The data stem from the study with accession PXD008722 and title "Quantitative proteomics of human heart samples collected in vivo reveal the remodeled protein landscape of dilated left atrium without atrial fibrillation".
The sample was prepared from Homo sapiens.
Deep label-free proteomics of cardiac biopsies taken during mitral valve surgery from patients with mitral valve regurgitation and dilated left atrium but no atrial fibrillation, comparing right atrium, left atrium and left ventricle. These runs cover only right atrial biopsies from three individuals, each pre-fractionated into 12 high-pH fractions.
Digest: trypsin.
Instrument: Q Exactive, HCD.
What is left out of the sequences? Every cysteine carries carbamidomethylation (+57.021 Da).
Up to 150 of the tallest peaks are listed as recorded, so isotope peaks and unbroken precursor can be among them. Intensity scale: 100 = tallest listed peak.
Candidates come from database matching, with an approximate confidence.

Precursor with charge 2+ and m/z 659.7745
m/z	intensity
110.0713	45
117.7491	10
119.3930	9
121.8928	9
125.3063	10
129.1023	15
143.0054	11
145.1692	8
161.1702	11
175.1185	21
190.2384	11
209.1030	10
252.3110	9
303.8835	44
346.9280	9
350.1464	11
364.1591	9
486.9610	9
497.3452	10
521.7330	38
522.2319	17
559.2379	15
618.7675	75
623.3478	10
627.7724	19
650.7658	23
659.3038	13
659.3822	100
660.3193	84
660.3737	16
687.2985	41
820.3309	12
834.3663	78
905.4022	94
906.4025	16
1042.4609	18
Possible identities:
  EM[Oxidation]HAFQCSHR - near certain, 99%
Modified residues: oxidation on M2; Formula: C53H79N19O17S2; Precursor mass error: +0.1 ppm; Intensity explained: 47%; Bond coverage: 6 of 9; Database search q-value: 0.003; Protein: Phenazine biosynthesis-like domain-containing protein (PBLD, P30039); Species: Homo sapiens; Observed mass: 1317.534 Da; Residues whose order the peaks leave open: E1-M2, C7-H9
Identified fragments:
| m/z | ion |
|---|---|
| 175.1185 | y1 |
| 559.2379 | y4 |
| 687.2985 | y5 |
| 834.3663 | y6 |
| 905.4022 | y7 |
| 1042.4609 | y8 |
| 521.7330 | y8^2 |
| 350.1464 | b3-CH4SO |
| 627.7724 | p-CH4SO^2 |
| 650.7658 | p-H2O^2 |
| 209.1030 | internal-HA |
| 110.0713 | imm(H) |
| 522.2319 | y8^2 isotope |
| 906.4025 | y7 isotope |